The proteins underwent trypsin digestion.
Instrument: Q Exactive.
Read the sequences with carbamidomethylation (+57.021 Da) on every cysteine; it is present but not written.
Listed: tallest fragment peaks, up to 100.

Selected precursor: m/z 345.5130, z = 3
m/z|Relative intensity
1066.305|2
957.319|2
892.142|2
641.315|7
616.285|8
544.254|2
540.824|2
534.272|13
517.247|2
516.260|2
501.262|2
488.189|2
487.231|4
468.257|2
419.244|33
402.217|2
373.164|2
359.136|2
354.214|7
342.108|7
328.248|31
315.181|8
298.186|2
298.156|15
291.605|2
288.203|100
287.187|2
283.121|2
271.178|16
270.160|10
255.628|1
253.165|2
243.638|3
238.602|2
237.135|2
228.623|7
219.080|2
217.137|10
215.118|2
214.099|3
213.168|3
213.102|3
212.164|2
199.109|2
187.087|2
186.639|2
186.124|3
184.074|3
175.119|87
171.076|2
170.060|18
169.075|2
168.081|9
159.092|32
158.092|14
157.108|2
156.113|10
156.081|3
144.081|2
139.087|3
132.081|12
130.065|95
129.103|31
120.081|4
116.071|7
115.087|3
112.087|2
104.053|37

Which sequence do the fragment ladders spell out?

Precursor record: m/z 345.5130 | charge 3+ | neutral mass 1033.517 Da.

y ions: C-terminus first, starting mass water plus a proton (19.018):
y1 175.119: +156.101 = R
y2 288.203: +113.084 = L/I
y3 419.244: +131.041 = M
y4 534.272: +115.028 = D
What is left from the last y ion to MH+: 500.25 = an unread stretch

b series from the N-terminal end, starting value H+ (1.007):
b2 315.181: +314.174 = a gap consistent with K + W
b3 501.262: +186.081 = W
b4 616.285: +115.023 = D
From the final b ion to the whole peptide (MH+ minus water): 400.23 = an unread stretch

What the steps support is <314.174>WDMLR; they leave the rest open. L = Leu or Ile.

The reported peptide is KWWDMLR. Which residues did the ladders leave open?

314.174: KW, 314.174 by calculation
Peptide mass: 1033.517 Da (calculated).

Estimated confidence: confident
Fragment assignments:
288.203	y2
175.119	y1
104.053	Imm-M
419.244	y3
159.092	Imm-W
271.178	y2-NH3
298.156	b2-NH3
158.092	b2++
534.272	y4
616.285	b4
315.181	b2
488.189	internal-WWD
157.108	y1-H2O
402.217	y3-NH3
516.260	y4-H2O
373.164	internal-WW
112.087	Imm-R-NH3
501.262	b3
517.247	y4-NH3
287.187	a2